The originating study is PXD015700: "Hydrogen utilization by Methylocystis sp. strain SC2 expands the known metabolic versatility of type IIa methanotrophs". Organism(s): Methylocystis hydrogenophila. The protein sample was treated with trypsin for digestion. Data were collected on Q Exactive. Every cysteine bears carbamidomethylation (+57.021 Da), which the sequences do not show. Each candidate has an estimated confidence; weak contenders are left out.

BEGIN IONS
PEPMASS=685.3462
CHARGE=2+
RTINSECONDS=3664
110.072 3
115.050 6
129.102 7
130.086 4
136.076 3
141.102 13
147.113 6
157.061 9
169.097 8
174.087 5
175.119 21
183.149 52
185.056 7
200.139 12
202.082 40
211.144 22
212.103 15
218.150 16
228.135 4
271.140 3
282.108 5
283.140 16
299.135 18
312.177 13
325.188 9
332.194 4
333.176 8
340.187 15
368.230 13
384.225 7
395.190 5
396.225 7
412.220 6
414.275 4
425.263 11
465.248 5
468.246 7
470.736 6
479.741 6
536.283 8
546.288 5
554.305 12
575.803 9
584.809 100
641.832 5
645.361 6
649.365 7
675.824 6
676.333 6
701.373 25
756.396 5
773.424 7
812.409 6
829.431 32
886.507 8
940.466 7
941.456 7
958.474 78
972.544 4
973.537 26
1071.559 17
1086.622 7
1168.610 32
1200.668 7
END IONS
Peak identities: 175.119 [y1 +R], 312.177 [y2 +H], 425.263 [y3 +L], 554.305 [y4 +E], 701.373 [y5 +F], 829.431 [y6 +Q], 958.474 [y7 +E], 479.741 [y7++], 1071.559 [y8 +I], 536.283 [y8++], 1168.610 [y9 +P], 584.809 [y9++], 641.832 [y10++ +N], 202.082 [b2 +SN], 299.135 [b3 +P], 412.220 [b4 +I], 812.409 [y6-NH3], 940.466 [y7-H2O], 941.456 [y7-NH3], 470.736 [y7-H2O++], 575.803 [y9-H2O++], 185.056 [b2-NH3], 282.108 [b3-NH3], 395.190 [b4-NH3], 174.087 [a2], 271.140 [a3], 384.225 [a4], 183.149 [internal-PI-CO], 211.144 [internal-PI], 212.103 [internal-NP], 325.188 [internal-NPI], 340.187 [internal-PIE], 468.246 [internal-PIEQ], 110.072 [imm(H)]
Matches: {"SNPIEQFELHR": 0.99}
Modified residues: none; Molecular formula: C60H92N18O19; Explained intensity: 72%; Cleavages seen: 10 of 10; Source protein: ATP synthase subunit a (atpB, A0A3G8M1F7); Location: 10-20; Observed mass: 1368.678 Da; Stretches of unproven order: none
Probable second peptide in the scan: APNISIQVNVNAK/2 at m/z 684.39, with 147.113 [y1], 169.097 [b2], 218.150 [y2], 283.140 [b3], 332.194 [y3], 396.225 [b4], 972.544 [y9]